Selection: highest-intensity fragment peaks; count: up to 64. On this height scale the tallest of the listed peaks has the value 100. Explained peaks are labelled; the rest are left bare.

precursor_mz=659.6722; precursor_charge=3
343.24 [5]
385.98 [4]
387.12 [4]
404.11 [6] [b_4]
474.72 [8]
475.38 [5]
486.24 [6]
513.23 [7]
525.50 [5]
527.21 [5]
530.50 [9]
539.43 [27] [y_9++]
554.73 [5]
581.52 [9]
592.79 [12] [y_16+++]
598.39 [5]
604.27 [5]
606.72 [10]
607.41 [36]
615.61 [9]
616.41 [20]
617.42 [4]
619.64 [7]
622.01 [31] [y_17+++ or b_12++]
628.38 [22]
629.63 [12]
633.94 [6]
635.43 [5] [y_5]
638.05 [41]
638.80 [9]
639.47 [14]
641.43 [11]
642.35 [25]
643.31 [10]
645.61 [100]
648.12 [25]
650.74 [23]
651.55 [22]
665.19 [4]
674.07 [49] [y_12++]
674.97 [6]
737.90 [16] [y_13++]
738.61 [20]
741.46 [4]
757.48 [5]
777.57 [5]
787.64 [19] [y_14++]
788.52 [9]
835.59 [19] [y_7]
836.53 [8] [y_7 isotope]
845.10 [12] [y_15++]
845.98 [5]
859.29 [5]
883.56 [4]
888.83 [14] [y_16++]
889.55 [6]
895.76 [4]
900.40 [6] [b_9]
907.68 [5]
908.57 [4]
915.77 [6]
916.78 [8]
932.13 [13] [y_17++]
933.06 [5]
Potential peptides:
- (+43.01)-ASSDVKPGDELTVRFGQK (80%)
Measured neutral mass: 1975.995 Da

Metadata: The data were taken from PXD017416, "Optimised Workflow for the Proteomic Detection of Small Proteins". The sample analysed here came from Bacillus subtilis subsp. subtilis str. 168. Sample conditions: strain: 168 trp+; material: cells; extract: Lys-C digest; method: LTQ Orbitrap Elite, CID. Fragmented using CID. Fragment tolerance: 0.5 m/z.